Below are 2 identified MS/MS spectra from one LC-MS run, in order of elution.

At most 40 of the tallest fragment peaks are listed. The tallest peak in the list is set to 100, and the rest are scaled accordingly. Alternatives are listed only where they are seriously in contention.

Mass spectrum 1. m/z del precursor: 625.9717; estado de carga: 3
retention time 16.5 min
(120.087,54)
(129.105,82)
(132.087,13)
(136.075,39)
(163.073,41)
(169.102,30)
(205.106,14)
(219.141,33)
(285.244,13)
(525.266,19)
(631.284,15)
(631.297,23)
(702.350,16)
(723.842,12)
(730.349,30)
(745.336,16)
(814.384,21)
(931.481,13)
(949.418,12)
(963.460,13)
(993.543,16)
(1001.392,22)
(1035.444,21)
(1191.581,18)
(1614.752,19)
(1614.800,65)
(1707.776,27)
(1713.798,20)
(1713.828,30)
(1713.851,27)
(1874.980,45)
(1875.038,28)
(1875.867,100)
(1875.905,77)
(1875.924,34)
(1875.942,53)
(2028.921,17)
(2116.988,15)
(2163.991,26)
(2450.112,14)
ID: APLNEAM[+15.9949]AVLQHHDAVSG (0.90)
Interpreted peaks: 163.073 is y2; 525.266 is b5; 814.384 is b8; 963.460 is y9; 1614.752 is b15; 1713.828 is b16; 1875.905 is precursor

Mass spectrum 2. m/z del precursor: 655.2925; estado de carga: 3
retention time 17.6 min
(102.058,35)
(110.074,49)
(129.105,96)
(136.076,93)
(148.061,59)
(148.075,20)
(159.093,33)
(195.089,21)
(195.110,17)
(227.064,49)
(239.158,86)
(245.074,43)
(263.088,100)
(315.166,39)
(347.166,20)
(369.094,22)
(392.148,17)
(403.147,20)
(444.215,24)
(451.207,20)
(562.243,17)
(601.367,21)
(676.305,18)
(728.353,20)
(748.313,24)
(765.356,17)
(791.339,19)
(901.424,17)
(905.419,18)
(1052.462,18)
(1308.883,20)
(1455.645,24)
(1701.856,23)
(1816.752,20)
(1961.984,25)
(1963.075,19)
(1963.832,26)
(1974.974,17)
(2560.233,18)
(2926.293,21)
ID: NSLESYAFNM[+15.9949]KATVEDE (0.90)
Interpreted peaks: 136.076 is imm. Y; 148.061 is y1; 245.074 is y2-H2O; 263.088 is y2; 315.166 is b3; 444.215 is b4; 676.305 is b6-H2O; 748.313 is b7-NH3; 765.356 is b7; 1052.462 is y9; 1455.645 is b13-H2O

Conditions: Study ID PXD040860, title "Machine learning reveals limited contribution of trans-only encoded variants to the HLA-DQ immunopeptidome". Species sampled: Homo sapiens. Experimental condition: run type: fraction series; strain: IHW09072; material: HLA-homozygous B lymphoblastoid cells; medium: RPMI with 15% fetal bovine serum and sodium pyruvate; extract: HLA-DQ-bound peptides (SPVL3 antibody affinity eluate); fraction: RP-HPLC fraction 23. No protease was added before measurement. Measurements were performed with TripleTOF 5600 as the instrument.